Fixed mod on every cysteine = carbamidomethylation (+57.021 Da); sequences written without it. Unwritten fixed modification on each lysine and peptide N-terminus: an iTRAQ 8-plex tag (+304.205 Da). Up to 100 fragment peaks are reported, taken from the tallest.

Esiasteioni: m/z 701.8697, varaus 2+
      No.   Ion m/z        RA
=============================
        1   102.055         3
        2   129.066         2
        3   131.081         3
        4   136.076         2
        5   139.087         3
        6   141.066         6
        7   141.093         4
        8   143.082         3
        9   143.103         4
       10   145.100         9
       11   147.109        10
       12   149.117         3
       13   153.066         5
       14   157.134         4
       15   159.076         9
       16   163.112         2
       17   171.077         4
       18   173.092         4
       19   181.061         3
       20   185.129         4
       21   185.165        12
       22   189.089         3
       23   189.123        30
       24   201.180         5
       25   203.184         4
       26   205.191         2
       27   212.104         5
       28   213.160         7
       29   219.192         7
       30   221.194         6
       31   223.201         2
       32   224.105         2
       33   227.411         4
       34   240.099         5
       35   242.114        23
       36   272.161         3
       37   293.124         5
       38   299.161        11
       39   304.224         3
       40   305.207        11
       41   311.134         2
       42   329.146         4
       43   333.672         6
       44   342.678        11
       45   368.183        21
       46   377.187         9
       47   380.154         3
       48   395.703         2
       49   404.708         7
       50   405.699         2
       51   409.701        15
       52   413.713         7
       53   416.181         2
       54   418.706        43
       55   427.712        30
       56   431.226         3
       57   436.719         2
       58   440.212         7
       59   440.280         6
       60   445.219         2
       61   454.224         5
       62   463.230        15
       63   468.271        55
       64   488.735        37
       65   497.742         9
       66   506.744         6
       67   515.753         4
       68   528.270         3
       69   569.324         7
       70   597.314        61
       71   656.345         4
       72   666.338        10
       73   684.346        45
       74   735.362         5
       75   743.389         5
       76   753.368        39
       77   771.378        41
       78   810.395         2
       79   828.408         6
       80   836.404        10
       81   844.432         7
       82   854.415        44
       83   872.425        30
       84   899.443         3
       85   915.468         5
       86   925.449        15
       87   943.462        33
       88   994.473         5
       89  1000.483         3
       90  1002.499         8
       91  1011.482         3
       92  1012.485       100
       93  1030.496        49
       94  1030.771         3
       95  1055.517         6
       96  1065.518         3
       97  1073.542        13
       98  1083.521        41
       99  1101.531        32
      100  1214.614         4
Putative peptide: YESSTASALVA, confident
PTMs: only the fixed ones
Elemental formula: C54[13C]7H99N14[15N]O22
Calculated mass: 1401.7294 Da
Precursor error: -3.3 ppm
Cleavages seen: 9 of 10
Order not fixed by the main ion series: V10-A11
Annotated peaks: 1012.485 (b7-18), 597.314 (b2), 468.271 (b1), 1030.496 (b7), 684.346 (b3), 854.415 (b5-18), 771.378 (b4), 1083.521 (b8-18), 753.368 (b4-18), 943.462 (b6), 1101.531 (b8), 872.425 (b5), 189.123 (y2), 925.449 (b6-18), 1073.542 (a8), 185.165 (internal LV-28), 666.338 (b3-18), 159.076 (internal AS), 1002.499 (a7), 213.160 (internal LV), 569.324 (a2), 844.432 (a5), 440.280 (a1), 141.066 (internal AS-18), 915.468 (a6), 1214.614 (b9), 185.129 (internal AL), 173.092 (internal TA), 157.134 (internal AL-28), 102.055 (immonium E), 131.081 (internal AS-28), 272.161 (internal SAL), 136.076 (immonium Y)

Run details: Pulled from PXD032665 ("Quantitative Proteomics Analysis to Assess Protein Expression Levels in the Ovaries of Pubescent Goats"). The sample was sourced from Capra hircus. The sample was digested using trypsin. MS used: Q Exactive HF.